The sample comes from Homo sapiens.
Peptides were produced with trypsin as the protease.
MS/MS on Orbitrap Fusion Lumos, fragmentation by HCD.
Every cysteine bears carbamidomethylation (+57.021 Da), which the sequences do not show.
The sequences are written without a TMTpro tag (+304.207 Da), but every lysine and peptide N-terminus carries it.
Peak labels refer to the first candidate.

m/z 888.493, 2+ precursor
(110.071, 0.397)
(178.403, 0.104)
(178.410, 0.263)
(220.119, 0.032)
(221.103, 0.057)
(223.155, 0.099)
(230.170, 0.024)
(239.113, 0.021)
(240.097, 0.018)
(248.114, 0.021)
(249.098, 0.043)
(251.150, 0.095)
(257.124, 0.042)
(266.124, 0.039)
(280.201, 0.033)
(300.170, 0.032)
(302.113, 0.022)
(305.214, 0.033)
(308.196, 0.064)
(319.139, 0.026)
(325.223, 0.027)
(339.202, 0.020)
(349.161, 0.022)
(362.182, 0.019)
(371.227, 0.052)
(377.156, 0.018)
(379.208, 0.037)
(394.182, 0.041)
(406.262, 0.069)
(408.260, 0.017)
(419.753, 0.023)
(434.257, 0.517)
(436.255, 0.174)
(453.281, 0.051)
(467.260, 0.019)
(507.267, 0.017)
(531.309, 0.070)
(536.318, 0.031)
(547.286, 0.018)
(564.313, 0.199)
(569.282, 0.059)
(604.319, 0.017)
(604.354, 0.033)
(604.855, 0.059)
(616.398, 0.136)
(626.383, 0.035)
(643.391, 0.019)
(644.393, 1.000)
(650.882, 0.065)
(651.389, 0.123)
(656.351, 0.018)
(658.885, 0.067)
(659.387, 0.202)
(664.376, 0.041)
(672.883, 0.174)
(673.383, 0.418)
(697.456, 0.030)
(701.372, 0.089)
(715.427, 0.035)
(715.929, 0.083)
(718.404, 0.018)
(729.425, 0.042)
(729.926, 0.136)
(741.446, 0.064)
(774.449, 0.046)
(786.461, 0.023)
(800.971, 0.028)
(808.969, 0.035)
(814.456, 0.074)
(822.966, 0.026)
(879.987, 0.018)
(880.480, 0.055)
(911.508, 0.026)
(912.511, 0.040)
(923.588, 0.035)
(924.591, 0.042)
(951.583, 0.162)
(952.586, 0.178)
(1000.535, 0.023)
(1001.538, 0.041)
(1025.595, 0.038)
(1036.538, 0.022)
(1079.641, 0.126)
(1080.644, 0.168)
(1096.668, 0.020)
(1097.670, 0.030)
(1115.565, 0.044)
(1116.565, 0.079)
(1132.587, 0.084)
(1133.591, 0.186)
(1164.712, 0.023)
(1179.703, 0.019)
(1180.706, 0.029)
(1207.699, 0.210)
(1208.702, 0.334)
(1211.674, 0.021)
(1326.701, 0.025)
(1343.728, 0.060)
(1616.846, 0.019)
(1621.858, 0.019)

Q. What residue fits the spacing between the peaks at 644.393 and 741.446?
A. A difference of 97.053 is observed; it matches proline (P), residue mass 97.053.

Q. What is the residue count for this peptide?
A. The peptide has 12 residues.

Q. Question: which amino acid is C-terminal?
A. Asparagine, written N.

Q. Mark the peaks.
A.
m/z 110.071: imm H
m/z 302.113: y2-NH3
m/z 305.214: cleaved tag
m/z 308.196: internal PLP
m/z 319.139: y2
m/z 339.202: internal PIQ
m/z 379.208: internal QHI
m/z 394.182: internal QQH
m/z 406.262: a1
m/z 434.257: b1
m/z 436.255: internal PPIQ
m/z 467.260: internal PIQQ
m/z 507.267: internal IQQH
m/z 531.309: b2
m/z 564.313: internal PPIQQ
m/z 569.282: y4
m/z 604.319: internal PIQQH
m/z 616.398: a3
m/z 626.383: b3-H2O
m/z 644.393: b3
m/z 664.376: b9-NH3²⁺
m/z 672.883: b9²⁺
m/z 701.372: internal PPIQQH
m/z 729.425: b10²⁺
m/z 741.446: b4
m/z 923.588: a6
m/z 951.583: b6
m/z 952.586: b6+i
m/z 1079.641: b7
m/z 1080.644: b7+i
m/z 1115.565: y9-NH3
m/z 1132.587: y9
m/z 1179.703: a8
m/z 1207.699: b8

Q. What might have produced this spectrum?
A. EPLPPIQQHIWN (99%)

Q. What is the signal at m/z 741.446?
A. Peak at m/z 741.446, assigned b4: the first 4 residues (EPLP), charge 1+.

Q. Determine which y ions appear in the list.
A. y2, y4 and y9.